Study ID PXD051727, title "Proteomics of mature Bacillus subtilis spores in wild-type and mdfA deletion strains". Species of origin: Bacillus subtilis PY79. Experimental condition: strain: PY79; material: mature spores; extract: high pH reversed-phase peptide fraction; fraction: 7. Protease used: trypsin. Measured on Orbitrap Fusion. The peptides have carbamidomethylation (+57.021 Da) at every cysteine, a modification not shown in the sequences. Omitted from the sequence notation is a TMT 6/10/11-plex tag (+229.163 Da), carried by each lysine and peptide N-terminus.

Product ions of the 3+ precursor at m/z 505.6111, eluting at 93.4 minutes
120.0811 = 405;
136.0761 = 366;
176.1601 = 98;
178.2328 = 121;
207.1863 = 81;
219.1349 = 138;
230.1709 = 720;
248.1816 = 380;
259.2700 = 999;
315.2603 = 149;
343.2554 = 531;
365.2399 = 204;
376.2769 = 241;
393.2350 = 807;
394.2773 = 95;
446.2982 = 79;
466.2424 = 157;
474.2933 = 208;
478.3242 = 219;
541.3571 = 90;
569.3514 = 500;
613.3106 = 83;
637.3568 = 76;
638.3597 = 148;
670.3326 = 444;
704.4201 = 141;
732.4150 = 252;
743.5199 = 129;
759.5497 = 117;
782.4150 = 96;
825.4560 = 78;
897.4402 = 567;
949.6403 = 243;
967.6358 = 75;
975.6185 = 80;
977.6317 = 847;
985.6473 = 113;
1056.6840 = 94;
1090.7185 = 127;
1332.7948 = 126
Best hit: LPEYLGFFSGR
Reliability: firm
PTMs: only the fixed ones; Theoretical neutral mass: 1513.8132 Da; Explained intensity: 37%; Species: Bacillus subtilis; Observed mass: 1513.811 Da; Order not fixed by the main ion series: P2-E3, F8-R11
Ions assigned: 230.17 cleaved tag, 343.26 b1, 569.35 b3, 670.33 y6, 120.08 imm. F, 136.08 imm. Y, 732.42 b4, 466.24 y4, 315.26 a1, 704.42 a4, 541.36 a3, 613.31 y5